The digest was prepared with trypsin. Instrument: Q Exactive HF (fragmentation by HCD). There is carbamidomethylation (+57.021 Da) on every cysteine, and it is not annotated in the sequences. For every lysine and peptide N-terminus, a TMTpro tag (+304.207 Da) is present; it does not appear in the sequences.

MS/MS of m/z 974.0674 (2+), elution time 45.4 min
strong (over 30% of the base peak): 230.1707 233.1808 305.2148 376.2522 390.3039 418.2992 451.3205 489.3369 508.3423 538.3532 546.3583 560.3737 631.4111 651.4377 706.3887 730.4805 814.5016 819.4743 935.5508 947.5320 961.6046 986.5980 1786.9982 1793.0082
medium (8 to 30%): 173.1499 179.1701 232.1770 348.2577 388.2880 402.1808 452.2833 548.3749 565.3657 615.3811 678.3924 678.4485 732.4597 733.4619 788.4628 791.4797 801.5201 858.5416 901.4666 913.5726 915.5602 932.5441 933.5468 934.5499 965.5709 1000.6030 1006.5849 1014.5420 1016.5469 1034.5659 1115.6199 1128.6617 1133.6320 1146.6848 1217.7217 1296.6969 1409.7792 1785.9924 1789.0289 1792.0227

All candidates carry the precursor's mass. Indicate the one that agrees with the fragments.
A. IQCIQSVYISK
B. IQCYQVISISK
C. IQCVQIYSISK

It is A, IQCIQSVYISK. The b and y ion matches total 16 for A, 8 for B and 8 for C.

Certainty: high, 99%
Identified fragments:
mz,ion
451.3205,y1
538.3532,y2
651.4377,y3
814.5016,y4
913.5726,y5
1000.6030,y6
1128.6617,y7
418.2992,b1
546.3583,b2
706.3887,b3
819.4743,b4
947.5320,b5
1034.5659,b6
1133.6320,b7
1296.6969,b8
1409.7792,b9
1016.5469,b6-H2O
1115.6199,b7-H2O
390.3039,a1
678.3924,a3
791.4797,a4
402.1808,QCI internal
305.2148,cleaved tag